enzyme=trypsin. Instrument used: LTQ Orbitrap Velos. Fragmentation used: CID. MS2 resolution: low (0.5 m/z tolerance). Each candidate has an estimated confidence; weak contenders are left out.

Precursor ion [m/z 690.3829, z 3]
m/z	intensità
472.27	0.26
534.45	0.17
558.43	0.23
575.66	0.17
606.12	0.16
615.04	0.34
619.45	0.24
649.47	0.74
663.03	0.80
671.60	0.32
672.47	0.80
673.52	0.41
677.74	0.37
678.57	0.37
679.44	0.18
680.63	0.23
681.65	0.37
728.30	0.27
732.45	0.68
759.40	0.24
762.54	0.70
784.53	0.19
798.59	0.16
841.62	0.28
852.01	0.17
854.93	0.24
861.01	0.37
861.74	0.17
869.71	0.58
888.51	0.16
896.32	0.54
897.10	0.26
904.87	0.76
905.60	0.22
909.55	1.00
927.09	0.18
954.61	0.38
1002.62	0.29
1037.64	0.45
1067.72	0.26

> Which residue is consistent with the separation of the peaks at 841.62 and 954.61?
The gap comes to 112.99. The residue that fits is leucine or isoleucine (L/I), residue mass 113.08.

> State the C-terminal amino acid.
R = arginine.

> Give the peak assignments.
534.45 b10++ | 558.43 y10++ | 606.12 y11-H2O++ | 615.04 y11++ | 671.60 y12++ | 728.30 y13++ or b7 | 759.40 y7 | 798.59 b15++ | 841.62 b8 | 854.93 b16++ | 869.71 y16++ | 888.51 y8 | 904.87 b17++ or y17++ | 954.61 b9 | 1002.62 y9 | 1067.72 b10

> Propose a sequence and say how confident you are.
FLAPGEIILLNENNGLVSR (confidence 99%)